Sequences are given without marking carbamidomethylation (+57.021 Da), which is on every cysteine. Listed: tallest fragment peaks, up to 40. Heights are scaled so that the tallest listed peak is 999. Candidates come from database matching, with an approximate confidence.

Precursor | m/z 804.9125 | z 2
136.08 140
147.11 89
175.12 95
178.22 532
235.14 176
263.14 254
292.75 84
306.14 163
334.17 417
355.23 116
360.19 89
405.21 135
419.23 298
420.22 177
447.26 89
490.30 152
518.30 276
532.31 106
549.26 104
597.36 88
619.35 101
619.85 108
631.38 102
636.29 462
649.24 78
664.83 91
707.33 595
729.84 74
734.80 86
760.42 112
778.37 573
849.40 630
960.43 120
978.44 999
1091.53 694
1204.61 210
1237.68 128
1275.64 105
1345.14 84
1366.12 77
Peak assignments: 978.44 y10, 1091.53 y11, 849.40 y9, 707.33 y7, 778.37 y8, 636.29 y6, 334.17 b3, 419.23 YAAL internal, 518.30 b5, 263.14 b2, 1204.61 y12, 420.22 y4, 235.14 a2, 306.14 YAA internal, 490.30 a5, 136.08 imm(Y), 405.21 b4, 960.43 y10-H2O, 760.42 b7, 1275.64 y13, 549.26 y5, 631.38 b6, 175.12 y1
ID: VYAALLEAAASESASR
Probability correct: 0.99
Modified residues: none
Chemical formula: C69H113N19O25
Calculated mass: 1607.8155 Da
Precursor error: -3.1 ppm
Intensity explained: 78%
Bond coverage: 12 of 15
From protein: ATP synthase gamma chain (atpG, A0R201)
Species: Mycolicibacterium smegmatis
Neutral mass: 1607.810 Da
Order not shown by the fragments: V1-Y2, S13-S15

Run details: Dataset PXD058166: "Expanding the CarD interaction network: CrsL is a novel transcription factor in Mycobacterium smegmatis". Organism(s): Mycolicibacterium smegmatis. Proteins were cut into peptides with trypsin. Data were collected with HCD fragmentation on Orbitrap Fusion Lumos.